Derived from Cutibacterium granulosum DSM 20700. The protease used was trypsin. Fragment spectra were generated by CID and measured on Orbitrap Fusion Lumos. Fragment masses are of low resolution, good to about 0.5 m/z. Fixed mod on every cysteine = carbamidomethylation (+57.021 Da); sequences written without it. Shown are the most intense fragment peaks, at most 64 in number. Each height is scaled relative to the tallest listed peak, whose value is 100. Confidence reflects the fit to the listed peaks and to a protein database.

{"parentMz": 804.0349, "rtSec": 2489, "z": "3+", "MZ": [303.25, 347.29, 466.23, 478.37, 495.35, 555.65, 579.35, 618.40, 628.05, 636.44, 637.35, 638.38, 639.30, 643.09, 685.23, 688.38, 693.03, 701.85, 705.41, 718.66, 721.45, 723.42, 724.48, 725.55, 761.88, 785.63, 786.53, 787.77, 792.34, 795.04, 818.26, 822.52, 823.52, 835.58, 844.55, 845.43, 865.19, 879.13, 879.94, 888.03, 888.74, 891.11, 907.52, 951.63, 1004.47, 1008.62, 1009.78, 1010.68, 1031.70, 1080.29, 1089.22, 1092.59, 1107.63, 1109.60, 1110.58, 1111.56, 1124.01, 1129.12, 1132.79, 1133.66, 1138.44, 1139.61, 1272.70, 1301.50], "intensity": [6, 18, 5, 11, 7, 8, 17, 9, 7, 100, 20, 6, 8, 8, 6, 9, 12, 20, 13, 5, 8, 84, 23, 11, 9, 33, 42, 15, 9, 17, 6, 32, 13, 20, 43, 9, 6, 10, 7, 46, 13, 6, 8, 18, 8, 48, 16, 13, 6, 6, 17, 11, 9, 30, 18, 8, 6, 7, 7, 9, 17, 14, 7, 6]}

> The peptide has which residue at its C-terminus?
It is lysine (K).

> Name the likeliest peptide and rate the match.
GAQDISAHDDGAYTGEVSGTMLSK, probability 99%

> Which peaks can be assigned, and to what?
y3 (347.29) | y4 (478.37) | y5 (579.35) | y6-H2O (618.40) | y12-H2O++ (628.05) | y6 (636.44) | y6 iso1 (637.35) | b14-H2O++ (693.03) | b14++ (701.85) | y7-H2O (705.41) | b15-H2O++ (721.45) | y7 (723.42) | y7 iso1 (724.48) | b16++ (795.04) | y8 (822.52) | y8 iso1 (823.52) | b17-H2O++ (835.58) | b17++ (844.55) | b18-H2O++ (879.13) | b18++ (888.03) | b19-H2O++ (907.52) | y9 (951.63) | y10 (1008.62) | y10 iso1 (1009.78) | b22++ (1089.22) | y11-NH3 (1092.59) | y11 (1109.60) | y11 iso1 (1110.58) | b12 (1138.44) | b12 iso1 (1139.61) | y12 (1272.70) | b13 (1301.50)